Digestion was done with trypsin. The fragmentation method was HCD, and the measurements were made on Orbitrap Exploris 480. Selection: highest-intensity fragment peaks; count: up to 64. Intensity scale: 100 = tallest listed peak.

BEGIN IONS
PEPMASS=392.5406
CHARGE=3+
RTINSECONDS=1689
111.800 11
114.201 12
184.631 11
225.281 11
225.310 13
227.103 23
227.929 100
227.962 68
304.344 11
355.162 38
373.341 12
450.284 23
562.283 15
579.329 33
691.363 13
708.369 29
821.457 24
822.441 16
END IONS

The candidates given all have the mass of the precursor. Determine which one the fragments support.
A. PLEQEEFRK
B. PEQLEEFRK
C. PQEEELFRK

Answer B: PEQLEEFRK. Matched b and y ion counts: 3 for A, 6 for B and 3 for C.

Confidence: 0.99
Peaks accounted for:
b3 355.162
y4 579.329
y5 708.369
y6 821.457
y3 450.284
b2 227.103